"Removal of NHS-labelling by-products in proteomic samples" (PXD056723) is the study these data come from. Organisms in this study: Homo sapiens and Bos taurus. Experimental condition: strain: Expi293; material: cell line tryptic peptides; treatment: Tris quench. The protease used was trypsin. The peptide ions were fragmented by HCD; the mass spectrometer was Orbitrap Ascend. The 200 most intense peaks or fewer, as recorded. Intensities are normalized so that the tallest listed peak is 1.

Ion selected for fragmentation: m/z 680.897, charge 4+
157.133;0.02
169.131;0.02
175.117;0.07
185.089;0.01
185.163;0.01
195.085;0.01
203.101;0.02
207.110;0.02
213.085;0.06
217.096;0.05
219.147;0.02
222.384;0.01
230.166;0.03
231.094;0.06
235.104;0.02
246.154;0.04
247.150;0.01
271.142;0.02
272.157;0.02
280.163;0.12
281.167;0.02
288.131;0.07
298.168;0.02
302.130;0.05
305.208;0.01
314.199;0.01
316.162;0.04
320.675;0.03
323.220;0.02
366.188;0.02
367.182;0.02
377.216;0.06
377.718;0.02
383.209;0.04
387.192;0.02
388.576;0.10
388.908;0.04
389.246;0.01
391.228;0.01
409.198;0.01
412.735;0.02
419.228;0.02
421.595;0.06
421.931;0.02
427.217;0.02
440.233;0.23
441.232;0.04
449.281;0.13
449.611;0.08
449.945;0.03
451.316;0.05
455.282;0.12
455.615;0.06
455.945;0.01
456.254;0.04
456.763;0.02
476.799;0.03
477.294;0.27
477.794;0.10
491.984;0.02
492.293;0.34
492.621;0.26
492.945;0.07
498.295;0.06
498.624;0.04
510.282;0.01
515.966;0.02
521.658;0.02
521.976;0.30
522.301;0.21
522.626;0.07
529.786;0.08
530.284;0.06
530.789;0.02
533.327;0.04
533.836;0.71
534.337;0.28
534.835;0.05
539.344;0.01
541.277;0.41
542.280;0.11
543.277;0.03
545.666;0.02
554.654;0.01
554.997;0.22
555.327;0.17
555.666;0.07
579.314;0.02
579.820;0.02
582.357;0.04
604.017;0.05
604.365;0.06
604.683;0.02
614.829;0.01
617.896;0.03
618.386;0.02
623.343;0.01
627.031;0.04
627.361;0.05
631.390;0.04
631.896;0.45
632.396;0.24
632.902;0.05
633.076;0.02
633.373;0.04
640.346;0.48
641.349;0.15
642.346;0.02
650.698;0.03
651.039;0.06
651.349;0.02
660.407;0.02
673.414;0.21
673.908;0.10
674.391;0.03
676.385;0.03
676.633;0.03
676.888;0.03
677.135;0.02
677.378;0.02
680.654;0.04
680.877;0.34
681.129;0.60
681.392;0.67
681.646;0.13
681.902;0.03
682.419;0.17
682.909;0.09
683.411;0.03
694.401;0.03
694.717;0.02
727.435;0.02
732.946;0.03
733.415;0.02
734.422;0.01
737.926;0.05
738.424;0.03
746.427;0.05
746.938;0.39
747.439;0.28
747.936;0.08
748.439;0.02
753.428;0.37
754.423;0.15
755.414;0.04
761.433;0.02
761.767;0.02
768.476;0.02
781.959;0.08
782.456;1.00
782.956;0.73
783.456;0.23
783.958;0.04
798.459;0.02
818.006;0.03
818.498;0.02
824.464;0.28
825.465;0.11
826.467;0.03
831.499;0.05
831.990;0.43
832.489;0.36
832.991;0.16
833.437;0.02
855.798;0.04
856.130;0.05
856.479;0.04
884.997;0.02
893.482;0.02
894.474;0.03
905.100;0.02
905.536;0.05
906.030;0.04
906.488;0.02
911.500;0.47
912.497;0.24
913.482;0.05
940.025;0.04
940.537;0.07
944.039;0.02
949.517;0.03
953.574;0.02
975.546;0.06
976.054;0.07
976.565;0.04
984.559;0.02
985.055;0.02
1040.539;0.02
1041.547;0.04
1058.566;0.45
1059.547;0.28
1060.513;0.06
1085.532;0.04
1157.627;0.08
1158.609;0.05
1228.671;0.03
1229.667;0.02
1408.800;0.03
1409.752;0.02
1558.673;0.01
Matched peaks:
175.117 y1 +R
246.154 y2 +A
383.209 y3 +H
440.233 y4 +G
541.277 y5 +T
271.142 y5^2
640.346 y6 +V
320.675 y6^2
753.428 y7 +L
377.216 y7^2
824.464 y8 +A
412.735 y8^2
911.500 y9 +S
456.254 y9^2
1058.566 y10 +F
529.786 y10^2
1157.627 y11 +V
579.314 y11^2
1228.671 y12 +A
614.829 y12^2
953.574 b3 +[TMTpro]-TK[TMTpro]D
477.294 b3^2
533.836 b4^2 +L
582.357 b5^2 +P
631.896 b6^2 +V
746.938 b8^2 +TE
782.456 b9^2 +A
831.990 b10^2 +V
905.536 b11^2 +F
984.559 b13^2 +SA
366.188 y3-NH3
893.482 y9-H2O
894.474 y9-NH3
1040.539 y10-H2O
1041.547 y10-NH3
673.414 b7-H2O^2
673.908 b7-NH3^2
737.926 b8-H2O^2
940.025 b12-H2O^2
940.537 b12-NH3^2
975.546 b13-H2O^2
676.385 parent-H2O^4
676.633 parent-NH3^4
195.085 int. GH
203.101 int. TE-CO
207.110 int. FS-CO
213.085 int. TE-H2O
217.096 int. FS-H2O
231.094 int. TE
235.104 int. FS
272.157 int. SAL
302.130 int. TEA
427.217 int. PVTE
377.718 y7^2 isotope
441.232 y4 isotope
477.794 b3^2 isotope
530.284 y10^2 isotope
530.789 y10^2 2nd isotope
534.337 b4^2 isotope
534.835 b4^2 2nd isotope
542.280 y5 isotope
579.820 y11^2 isotope
632.396 b6^2 isotope
632.902 b6^2 2nd isotope
641.349 y6 isotope
642.346 y6 2nd isotope
676.888 parent-NH3^4 isotope
677.135 parent-NH3^4 2nd isotope
738.424 b8-H2O^2 isotope
747.439 b8^2 isotope
747.936 b8^2 2nd isotope
748.439 b8^2 3rd isotope
782.956 b9^2 isotope
783.456 b9^2 2nd isotope
783.958 b9^2 3rd isotope
825.465 y8 isotope
826.467 y8 2nd isotope
832.489 b10^2 isotope
832.991 b10^2 2nd isotope
906.030 b11^2 isotope
912.497 y9 isotope
976.054 b13-H2O^2 isotope
985.055 b13^2 isotope
1229.667 y12 isotope
Best hit: [TMTpro]-TK[TMTpro]DLPVTEAVFSALVTGHAR 90%
Modifications: a TMTpro tag on the N-terminus and a TMTpro tag on K2 | Formula: C110[13C]14H204N28[15N]4O35 | Theoretical neutral mass: 2719.5518 Da | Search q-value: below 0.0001 | Measured neutral mass: 2719.559 Da